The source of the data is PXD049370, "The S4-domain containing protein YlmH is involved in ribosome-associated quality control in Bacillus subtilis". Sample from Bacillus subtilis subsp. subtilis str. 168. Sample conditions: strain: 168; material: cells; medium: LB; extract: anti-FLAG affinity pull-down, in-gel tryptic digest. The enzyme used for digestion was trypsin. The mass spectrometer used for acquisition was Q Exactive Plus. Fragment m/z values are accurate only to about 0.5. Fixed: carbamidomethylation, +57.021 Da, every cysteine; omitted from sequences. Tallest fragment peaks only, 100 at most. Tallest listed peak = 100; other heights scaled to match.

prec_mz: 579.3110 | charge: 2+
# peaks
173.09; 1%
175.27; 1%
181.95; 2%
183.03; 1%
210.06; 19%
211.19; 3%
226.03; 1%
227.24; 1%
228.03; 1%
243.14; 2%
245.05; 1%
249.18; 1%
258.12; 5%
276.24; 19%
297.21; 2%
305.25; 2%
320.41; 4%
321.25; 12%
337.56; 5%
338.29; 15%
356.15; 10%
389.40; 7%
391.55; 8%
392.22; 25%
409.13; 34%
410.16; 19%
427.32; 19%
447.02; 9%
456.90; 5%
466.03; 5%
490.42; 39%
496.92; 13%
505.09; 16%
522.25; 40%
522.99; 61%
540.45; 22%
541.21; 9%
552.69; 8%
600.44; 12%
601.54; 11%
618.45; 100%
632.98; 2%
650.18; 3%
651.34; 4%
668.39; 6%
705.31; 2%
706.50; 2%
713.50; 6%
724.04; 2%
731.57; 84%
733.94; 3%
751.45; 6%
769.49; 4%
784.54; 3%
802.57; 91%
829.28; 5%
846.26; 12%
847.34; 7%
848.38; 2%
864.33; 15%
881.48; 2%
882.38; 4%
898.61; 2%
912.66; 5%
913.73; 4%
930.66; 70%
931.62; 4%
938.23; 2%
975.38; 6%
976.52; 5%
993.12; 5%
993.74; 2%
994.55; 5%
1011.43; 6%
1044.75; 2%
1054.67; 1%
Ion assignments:
276.24,y(2)
389.40,y(3)
490.42,y(4)
618.45,y(5)
731.57,y(6)
802.57,y(7)
930.66,y(8)
466.03,y(8)(2+)
1044.75,y(9)
522.99,y(9)(2+)
356.15,b(3)
427.32,b(4)
540.45,b(5)
668.39,b(6)
769.49,b(7)
600.44,y(5)-18
713.50,y(6)-18
784.54,y(7)-18
912.66,y(8)-18
210.06,b(2)-18
338.29,b(3)-18
651.34,b(6)-17
751.45,b(7)-18
994.55,b(9)-17
931.62,y(8) isotope
Best candidate: [Acetyl]-ANQAIQTLEK
Estimated confidence: 30%
Neutral mass: 1156.607 Da